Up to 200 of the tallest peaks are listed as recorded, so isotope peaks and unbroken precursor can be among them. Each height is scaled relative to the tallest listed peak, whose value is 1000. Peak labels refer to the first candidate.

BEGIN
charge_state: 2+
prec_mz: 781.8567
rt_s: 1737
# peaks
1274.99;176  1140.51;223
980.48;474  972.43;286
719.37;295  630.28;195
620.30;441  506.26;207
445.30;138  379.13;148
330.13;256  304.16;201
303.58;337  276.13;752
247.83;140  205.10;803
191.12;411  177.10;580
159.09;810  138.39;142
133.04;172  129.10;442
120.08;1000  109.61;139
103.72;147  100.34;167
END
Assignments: 506.26 [y5]; 620.30 [y6 +N]; 719.37 [y7 +V]; 980.48 [y9 +NF]; 1140.51 [y10 +C(+57.02)]; 205.10 [b2 +GF]; 276.13 [b3 +A]; 129.10 [y1-H2O]; 177.10 [a2]; 120.08 [imm F]; 133.04 [imm C(cam)]
Ranked matches: {"GFAFC(+57.02)NFVNSNSAK": 0.99}
Mods: carbamidomethylation on C5
Error: +0.3 ppm
Matched intensity: 59%
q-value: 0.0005
Protein match: RRM domain-containing protein (H312_00469, A0A059F5C9)
Taxon: Anncaliia algerae
Observed mass: 1561.699 Da
Order not fixed by the main ion series: G1-F2, N6-F7, S10-K14

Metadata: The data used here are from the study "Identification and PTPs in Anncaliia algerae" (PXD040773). The sample comes from Anncaliia algerae. The protease here was trypsin. Setup: Q Exactive HF, HCD.